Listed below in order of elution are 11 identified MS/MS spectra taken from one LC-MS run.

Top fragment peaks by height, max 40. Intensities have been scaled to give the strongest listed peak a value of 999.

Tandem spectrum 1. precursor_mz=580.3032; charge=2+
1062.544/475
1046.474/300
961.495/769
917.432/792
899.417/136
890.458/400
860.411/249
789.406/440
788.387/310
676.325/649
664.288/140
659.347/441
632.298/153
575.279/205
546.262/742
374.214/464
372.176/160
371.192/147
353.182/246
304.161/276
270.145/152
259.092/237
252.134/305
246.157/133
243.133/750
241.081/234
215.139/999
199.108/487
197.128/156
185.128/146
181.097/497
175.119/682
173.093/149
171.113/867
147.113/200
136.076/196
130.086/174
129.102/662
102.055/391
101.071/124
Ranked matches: {"PTATLTAAEER": "very high, 99%"}
Bond coverage: 8 of 10
Peak labels: 102.055 (imm(E)), 171.113 (a2), 173.093 (internal TA), 175.119 (y1), 181.097 (b2-H2O), 197.128 (internal TL-H2O), 199.108 (b2), 215.139 (internal TL), 241.081 (internal EE-H2O), 252.134 (b3-H2O), 259.092 (internal EE), 270.145 (b3), 304.161 (y2), 353.182 (b4-H2O), 371.192 (b4), 575.279 (y5), 676.325 (y6), 789.406 (y7), 890.458 (y8), 961.495 (y9), 1062.544 (y10)

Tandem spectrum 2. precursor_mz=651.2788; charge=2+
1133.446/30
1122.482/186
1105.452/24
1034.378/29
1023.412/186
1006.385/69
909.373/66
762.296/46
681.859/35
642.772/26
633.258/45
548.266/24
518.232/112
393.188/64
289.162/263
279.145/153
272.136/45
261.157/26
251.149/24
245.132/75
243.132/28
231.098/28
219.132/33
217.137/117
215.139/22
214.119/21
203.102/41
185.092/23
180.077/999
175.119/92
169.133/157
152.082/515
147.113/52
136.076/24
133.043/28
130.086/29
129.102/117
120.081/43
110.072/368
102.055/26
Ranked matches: {"(ac)-HVNFEDNDNR": "very high, 99%"}
Bond coverage: 8 of 9
Peak labels: 102.055 (imm(E)), 110.072 (imm(H)), 120.081 (imm(F)), 152.082 (a1), 175.119 (y1), 180.077 (b1), 214.119 (internal VN), 251.149 (a2), 272.136 (y2-NH3), 279.145 (b2), 289.162 (y2), 393.188 (b3), 518.232 (y4), 633.258 (y5), 642.772 (parent-NH3++), 762.296 (y6), 909.373 (y7), 1006.385 (y8-NH3), 1023.412 (y8), 1105.452 (y9-NH3), 1122.482 (y9)

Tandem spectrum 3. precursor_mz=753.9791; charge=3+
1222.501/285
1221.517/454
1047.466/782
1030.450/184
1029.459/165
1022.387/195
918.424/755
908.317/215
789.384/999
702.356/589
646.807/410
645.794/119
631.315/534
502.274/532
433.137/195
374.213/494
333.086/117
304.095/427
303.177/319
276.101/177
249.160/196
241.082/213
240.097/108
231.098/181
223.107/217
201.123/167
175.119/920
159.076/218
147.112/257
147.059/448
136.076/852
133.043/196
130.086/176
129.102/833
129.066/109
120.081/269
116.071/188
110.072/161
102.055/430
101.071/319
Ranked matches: {"(carb)-YSC(cam)GDQNTLMEESAEQAQR": "very high, 99%"}
Bond coverage: 9 of 18
Peak labels: 101.071 (imm(Q)), 102.055 (imm(E)), 133.043 (imm(C(cam))), 136.076 (imm(Y)), 159.076 (internal SA), 175.119 (y1), 276.101 (b2-H2O), 303.177 (y2), 333.086 (internal C(cam)GD), 374.213 (y3), 502.274 (y4), 631.315 (y5), 702.356 (y6), 789.384 (y7), 918.424 (y8), 1029.459 (y9-H2O), 1030.450 (y9-NH3), 1047.466 (y9)

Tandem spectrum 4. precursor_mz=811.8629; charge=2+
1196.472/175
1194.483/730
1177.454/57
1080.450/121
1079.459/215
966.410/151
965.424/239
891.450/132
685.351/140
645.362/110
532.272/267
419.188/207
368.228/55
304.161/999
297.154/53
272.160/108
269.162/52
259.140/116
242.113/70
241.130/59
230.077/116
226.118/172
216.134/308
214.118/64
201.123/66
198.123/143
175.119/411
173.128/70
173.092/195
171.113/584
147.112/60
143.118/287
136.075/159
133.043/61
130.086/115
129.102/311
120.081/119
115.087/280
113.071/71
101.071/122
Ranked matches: {"VATR(cit)DNC(cam)C(cam)ILDER": "high, 95%"}
Bond coverage: 10 of 12
Peak labels: 133.043 (imm(C(cam))), 143.118 (a2), 171.113 (b2), 173.092 (internal AT), 175.119 (y1), 230.077 (internal DN), 241.130 (internal TR(cit)-H2O), 259.140 (internal TR(cit)), 272.160 (b3), 304.161 (y2), 419.188 (y3), 532.272 (y4), 645.362 (y5), 965.424 (y7), 1079.459 (y8), 1177.454 (y9-NH3), 1194.483 (y9)

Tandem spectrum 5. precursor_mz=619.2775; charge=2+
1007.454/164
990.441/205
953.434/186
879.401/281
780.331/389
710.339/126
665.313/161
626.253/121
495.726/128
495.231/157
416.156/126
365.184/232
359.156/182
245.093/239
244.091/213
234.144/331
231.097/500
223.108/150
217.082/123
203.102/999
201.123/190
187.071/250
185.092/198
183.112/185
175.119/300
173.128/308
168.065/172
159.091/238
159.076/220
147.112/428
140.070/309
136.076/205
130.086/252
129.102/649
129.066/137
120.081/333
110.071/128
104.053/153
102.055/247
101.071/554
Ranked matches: {"TEQVDNWMSK": "very high, 99%"}
Bond coverage: 7 of 9
Peak labels: 101.071 (imm(Q)), 102.055 (imm(E)), 104.053 (imm(M)), 129.102 (y1-H2O), 130.086 (y1-NH3), 147.112 (y1), 159.091 (imm(W)), 203.102 (a2), 231.097 (b2), 234.144 (y2), 359.156 (b3), 365.184 (y3), 416.156 (internal DNW), 495.231 (y8-H2O++), 495.726 (y8-NH3++), 665.313 (y5), 780.331 (y6), 879.401 (y7), 990.441 (y8-NH3), 1007.454 (y8)

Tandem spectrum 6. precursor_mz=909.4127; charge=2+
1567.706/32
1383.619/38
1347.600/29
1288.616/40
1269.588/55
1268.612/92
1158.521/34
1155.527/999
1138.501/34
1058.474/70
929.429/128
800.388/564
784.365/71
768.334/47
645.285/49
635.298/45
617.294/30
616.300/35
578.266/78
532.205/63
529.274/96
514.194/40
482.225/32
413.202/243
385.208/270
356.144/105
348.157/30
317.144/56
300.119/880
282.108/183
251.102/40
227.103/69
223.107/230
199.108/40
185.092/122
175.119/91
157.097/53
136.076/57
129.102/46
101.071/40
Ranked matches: {"SYPSDLPEEPSSPQER": "very high, 99%"}
Bond coverage: 10 of 15
Peak labels: 101.071 (imm(Q)), 136.076 (imm(Y)), 157.097 (internal PS-CO), 175.119 (y1), 185.092 (internal PS), 199.108 (internal PE-CO), 223.107 (a2), 227.103 (internal PE), 251.102 (b2), 282.108 (internal PSD-H2O), 300.119 (internal PSD), 348.157 (b3), 356.144 (internal PEE), 413.202 (internal PSDL), 529.274 (y4), 532.205 (b5-H2O), 578.266 (y10++), 616.300 (y5), 645.285 (b6-H2O), 784.365 (y14++), 800.388 (y7), 929.429 (y8), 1058.474 (y9), 1138.501 (y10-NH3), 1155.527 (y10), 1268.612 (y11), 1567.706 (y14)

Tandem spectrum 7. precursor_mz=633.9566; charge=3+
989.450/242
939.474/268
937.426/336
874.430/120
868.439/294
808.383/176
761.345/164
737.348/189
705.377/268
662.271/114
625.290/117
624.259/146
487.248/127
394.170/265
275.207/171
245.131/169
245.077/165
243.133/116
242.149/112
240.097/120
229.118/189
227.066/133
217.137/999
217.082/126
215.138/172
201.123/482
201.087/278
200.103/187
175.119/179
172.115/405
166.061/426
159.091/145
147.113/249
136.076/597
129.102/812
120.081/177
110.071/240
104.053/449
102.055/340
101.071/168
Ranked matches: {"MLEDEDDLAYAETEKK": "high, 90%"}
Bond coverage: 6 of 15
Peak labels: 102.055 (imm(E)), 104.053 (imm(M)), 129.102 (y1-H2O), 136.076 (imm(Y)), 147.113 (y1), 217.137 (a2), 245.131 (b2), 275.207 (y2), 705.377 (y6), 868.439 (y7), 939.474 (y8)

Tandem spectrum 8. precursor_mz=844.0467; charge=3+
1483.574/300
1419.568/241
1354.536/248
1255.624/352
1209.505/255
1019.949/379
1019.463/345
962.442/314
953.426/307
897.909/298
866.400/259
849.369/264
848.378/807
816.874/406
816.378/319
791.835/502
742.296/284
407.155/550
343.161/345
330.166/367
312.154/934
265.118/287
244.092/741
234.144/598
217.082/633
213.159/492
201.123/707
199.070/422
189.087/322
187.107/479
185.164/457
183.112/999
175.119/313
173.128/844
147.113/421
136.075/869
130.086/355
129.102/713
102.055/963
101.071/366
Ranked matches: {"LSEYDQVLVESDNENRM(ox)EESK": "very high, 99%"}
Bond coverage: 11 of 20
Peak labels: 101.071 (imm(Q)), 102.055 (imm(E)), 129.102 (y1-H2O), 130.086 (y1-NH3), 136.075 (imm(Y)), 147.113 (y1), 173.128 (a2), 183.112 (b2-H2O), 185.164 (internal VL-CO), 189.087 (internal SE-CO), 199.070 (internal SE-H2O), 201.123 (b2), 213.159 (internal VL), 217.082 (internal SE), 234.144 (y2), 244.092 (internal DQ), 312.154 (b3-H2O), 330.166 (b3), 343.161 (internal DQV), 407.155 (internal YDQ), 742.296 (y12++), 791.835 (y13++), 816.378 (y14-CH4SO++), 816.874 (y14-CH4SO++ isotope), 848.378 (y14++), 897.909 (y15++), 953.426 (y16-NH3++), 1019.463 (y17++), 1019.949 (b17++), 1354.536 (y11), 1483.574 (y12)

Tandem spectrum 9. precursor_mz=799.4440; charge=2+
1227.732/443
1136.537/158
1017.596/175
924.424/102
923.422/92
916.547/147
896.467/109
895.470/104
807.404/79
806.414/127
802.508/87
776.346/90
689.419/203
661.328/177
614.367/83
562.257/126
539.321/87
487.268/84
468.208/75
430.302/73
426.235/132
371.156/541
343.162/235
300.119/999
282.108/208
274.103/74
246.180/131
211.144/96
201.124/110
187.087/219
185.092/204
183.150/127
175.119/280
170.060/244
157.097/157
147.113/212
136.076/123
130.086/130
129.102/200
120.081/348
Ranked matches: {"PSDAPLTNISTAALVK": "very high, 99%"}
Bond coverage: 11 of 15
Peak labels: 129.102 (y1-H2O), 130.086 (y1-NH3), 147.113 (y1), 157.097 (a2), 183.150 (internal PL-CO), 185.092 (b2), 201.124 (internal IS), 211.144 (internal PL), 246.180 (y2), 274.103 (internal SDA), 282.108 (b3-H2O), 300.119 (b3), 343.162 (a4), 371.156 (b4), 426.235 (internal PLTN), 430.302 (y4), 468.208 (b5), 539.321 (internal PLTNI), 614.367 (y12++), 689.419 (y7), 802.508 (y8), 916.547 (y9), 1017.596 (y10), 1227.732 (y12)

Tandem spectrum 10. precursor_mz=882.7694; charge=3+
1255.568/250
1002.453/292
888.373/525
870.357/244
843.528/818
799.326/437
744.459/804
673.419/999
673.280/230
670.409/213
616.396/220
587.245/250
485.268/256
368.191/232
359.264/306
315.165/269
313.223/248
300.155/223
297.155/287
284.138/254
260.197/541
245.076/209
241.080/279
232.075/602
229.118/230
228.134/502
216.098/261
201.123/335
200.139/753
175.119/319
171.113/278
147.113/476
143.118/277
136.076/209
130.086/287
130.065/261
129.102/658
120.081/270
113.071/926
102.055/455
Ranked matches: {"NLSQDDSQPWTSDETVVAGGTVVLK": "high, 90%"}
Bond coverage: 11 of 24
Peak labels: 102.055 (imm(E)), 129.102 (y1-H2O), 130.086 (y1-NH3), 143.118 (internal VA-CO), 147.113 (y1), 171.113 (internal VA), 200.139 (a2), 201.123 (internal LS), 216.098 (internal SQ), 228.134 (b2), 245.076 (internal DE), 260.197 (y2), 284.138 (internal PW), 297.155 (b3-H2O), 315.165 (b3), 359.264 (y3), 587.245 (internal PWTSD), 616.396 (y6), 673.280 (b6), 673.419 (y7), 744.459 (y8), 843.528 (y9), 870.357 (b8-H2O), 888.373 (b8)

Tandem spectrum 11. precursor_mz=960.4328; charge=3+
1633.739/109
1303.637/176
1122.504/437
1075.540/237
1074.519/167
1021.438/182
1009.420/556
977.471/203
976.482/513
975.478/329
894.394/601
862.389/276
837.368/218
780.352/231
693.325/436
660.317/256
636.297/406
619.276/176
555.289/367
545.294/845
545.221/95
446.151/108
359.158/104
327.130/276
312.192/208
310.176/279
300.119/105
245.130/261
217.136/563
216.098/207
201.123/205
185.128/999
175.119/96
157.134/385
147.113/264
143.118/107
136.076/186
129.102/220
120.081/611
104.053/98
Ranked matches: {"MLSSAESSLDFSQSSSLLN(deam)GGSGPGGDYK": "high, 90%"}
Bond coverage: 11 of 28
Peak labels: 104.053 (imm(M)), 120.081 (imm(F)), 129.102 (y1-H2O), 136.076 (imm(Y)), 147.113 (y1), 201.123 (internal LS), 216.098 (internal SQ), 217.136 (a2), 245.130 (b2), 310.176 (y2), 327.130 (internal PGGD), 619.276 (b6), 636.297 (y6), 693.325 (y7), 780.352 (y8), 837.368 (y9), 894.394 (y10), 1009.420 (y11), 1122.504 (y12)

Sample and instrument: Sample source (organism): Homo sapiens. Sample conditions: run type: fraction series; material: post-mortem brain tissue; clinical group: dementia; fraction: ERLIC fraction 13. Acquired with HCD fragmentation.